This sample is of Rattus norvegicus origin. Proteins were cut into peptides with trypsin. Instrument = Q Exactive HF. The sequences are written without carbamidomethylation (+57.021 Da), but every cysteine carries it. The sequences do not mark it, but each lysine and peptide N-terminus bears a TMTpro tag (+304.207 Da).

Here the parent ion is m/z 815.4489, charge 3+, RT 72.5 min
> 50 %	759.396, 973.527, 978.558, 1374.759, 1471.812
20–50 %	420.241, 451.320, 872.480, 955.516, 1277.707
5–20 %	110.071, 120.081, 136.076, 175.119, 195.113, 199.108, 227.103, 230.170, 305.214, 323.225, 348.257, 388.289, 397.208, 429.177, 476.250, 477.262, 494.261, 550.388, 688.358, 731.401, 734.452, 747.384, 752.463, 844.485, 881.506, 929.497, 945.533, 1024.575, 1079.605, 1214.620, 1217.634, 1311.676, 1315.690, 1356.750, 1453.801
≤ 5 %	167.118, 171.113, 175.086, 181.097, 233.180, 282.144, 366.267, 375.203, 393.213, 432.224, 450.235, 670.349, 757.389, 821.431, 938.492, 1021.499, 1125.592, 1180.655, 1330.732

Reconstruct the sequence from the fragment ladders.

With a charge of 3+, the precursor at m/z 815.4489 amounts to 2443.325 Da as a neutral molecule.

Series: y; read from: C-terminus; start: water plus a proton (19.018):
y1 451.320: +432.302 = K(+304.21)
y2 550.388: +99.068 = V
y? 752.463: +202.075 = a gap, perhaps A + M, or D + S
y? 881.506: +129.043 = E
y? 978.558: +97.052 = P
y? 1079.605: +101.047 = T
y? 1180.655: +101.050 = T
y? 1277.707: +97.052 = P
y? 1374.759: +97.052 = P
y? 1471.812: +97.053 = P
What remains between the final y ion and the whole peptide (MH+)? 972.52 = a gap (residues unknown)

In the b series, reading runs from the N-terminus and begins at a proton (1.007):
b1 420.241: +419.234 = D with the terminal +304.21
b2 477.262: +57.021 = G
b4 688.358: +211.096 = a gap, perhaps N + P
b5 759.396: +71.038 = A
b6 872.480: +113.084 = L/I
b7 973.527: +101.047 = T

Together the steps give DG(211.096 Da)ALTPPPTTPE(202.075 Da)VK, with each open stretch written as its mass. Each L may be isoleucine.

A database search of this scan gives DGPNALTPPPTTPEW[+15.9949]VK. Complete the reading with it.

- PN: calculated 211.096, observed 211.096
- W[+15.9949]: calculated 202.074, observed 202.075
Whole peptide: calculated 2443.324 Da, measured 2443.325.

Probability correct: 90%
Peak annotations: y1 451.320 | y2 550.388 | y3 752.463 | y4 881.506 | y5 978.558 | y6 1079.605 | y7 1180.655 | y8 1277.707 | y9 1374.759 | y10 1471.812 | b1 420.241 | b2 477.262 | b4 688.358 | b5 759.396 | b6 872.480 | b7 973.527 | y3-H2O 734.452 | y9-H2O 1356.750 | y10-H2O 1453.801 | b4-H2O 670.349 | b7-H2O 955.516 | a5 731.401 | a6 844.485 | a7 945.533 | internal-PP-CO 167.118 | internal-TP-CO 171.113 | internal-TP-H2O 181.097 | internal-PP 195.113 | internal-TP 199.108 | internal-PE 227.103 | internal-TPPP 393.213 | internal-PPTT 397.208 | internal-PEW[+15.9949] 429.177 | internal-PPPTT 494.261 | whole tag 305.214